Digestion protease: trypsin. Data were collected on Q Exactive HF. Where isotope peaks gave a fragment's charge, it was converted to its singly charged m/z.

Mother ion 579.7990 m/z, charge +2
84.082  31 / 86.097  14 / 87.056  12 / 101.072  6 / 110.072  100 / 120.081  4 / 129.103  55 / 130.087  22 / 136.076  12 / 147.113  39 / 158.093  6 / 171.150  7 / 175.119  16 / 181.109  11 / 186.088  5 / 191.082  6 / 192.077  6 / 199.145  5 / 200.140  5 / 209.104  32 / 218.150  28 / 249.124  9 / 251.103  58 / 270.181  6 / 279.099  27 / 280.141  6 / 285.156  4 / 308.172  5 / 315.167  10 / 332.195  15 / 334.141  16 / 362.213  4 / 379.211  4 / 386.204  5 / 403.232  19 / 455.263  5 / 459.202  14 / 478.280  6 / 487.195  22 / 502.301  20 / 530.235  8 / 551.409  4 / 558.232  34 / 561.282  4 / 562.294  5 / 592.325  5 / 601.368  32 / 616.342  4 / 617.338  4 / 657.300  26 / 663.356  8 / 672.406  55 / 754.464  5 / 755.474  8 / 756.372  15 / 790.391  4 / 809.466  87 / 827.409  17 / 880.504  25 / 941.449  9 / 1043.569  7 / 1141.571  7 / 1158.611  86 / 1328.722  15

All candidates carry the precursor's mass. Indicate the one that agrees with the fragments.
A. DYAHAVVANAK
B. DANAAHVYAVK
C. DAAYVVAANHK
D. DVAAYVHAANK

Final answer: A, DYAHAVVANAK.

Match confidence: almost certain, 99%
Fragment assignments: imm. K-NH3 at 84.082; imm. N at 87.056; imm. H at 110.072; y1-H2O at 129.103; y1-NH3 at 130.087; imm. Y at 136.076; y1 at 147.113; int(AN-CO) at 158.093; int(VV-CO) at 171.150; int(AH-CO) at 181.109; int(AN) at 186.088; int(VV) at 199.145; y2-H2O at 200.140; int(AH) at 209.104; y2 at 218.150; a2 at 251.103; int(AVV) at 270.181; b2 at 279.099; int(AHA) at 280.141; int(VAN) at 285.156; int(HAV) at 308.172; y3-NH3 at 315.167; y3 at 332.195; int(AHAV) at 379.211; y4-NH3 at 386.204; y4 at 403.232; a4 at 459.202; b4 at 487.195; y5 at 502.301; a5 at 530.235; b5 at 558.232; y6 at 601.368; b6 at 657.300; y7 at 672.406; b7 at 756.372; y8 at 809.466; b8 at 827.409; y9 at 880.504; b9 at 941.449; y10 at 1043.569